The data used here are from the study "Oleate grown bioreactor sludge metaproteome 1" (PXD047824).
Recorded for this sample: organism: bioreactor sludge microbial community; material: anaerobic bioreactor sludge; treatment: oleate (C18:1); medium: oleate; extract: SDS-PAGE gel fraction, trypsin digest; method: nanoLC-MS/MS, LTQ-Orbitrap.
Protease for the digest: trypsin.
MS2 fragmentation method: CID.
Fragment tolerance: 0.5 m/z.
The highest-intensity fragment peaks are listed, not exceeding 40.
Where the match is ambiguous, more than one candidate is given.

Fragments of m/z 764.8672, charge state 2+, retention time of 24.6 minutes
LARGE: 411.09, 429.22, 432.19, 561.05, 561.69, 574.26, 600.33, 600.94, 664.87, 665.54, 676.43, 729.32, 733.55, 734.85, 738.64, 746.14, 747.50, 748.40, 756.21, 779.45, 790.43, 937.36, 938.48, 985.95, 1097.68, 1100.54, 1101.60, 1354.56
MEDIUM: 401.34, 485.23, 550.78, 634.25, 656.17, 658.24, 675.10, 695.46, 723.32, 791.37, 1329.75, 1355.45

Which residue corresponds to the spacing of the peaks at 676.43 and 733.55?
The separation is 57.12, consistent with glycine (G) at residue mass 57.02.

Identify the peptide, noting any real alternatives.
1. SIEVYFGGDEKER	confident, 99%

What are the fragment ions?
401.34,a4
411.09,b4-H2O
429.22,b4
432.19,y3
550.78,y9++
574.26,b5-H2O
600.33,y10++
658.24,y5-H2O
664.87,y11++
676.43,y5
733.55,y6
756.21,prec-H2O++
790.43,y7
791.37,y7 iso1
937.36,y8
938.48,y8 iso1
1097.68,b10
1100.54,y9
1101.60,y9 iso1
1354.56,b12
1355.45,b12 iso1

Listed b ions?
b4, b10 and b12.

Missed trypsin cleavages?
Count: 1. Location: after K11.

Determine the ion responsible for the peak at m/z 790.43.
The ion observed at m/z 790.43 is y7. It represents the last 7 residues (GGDEKER), charge 1+.

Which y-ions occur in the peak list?
y3, y5, y6, y7, y8, y9, y10 and y11.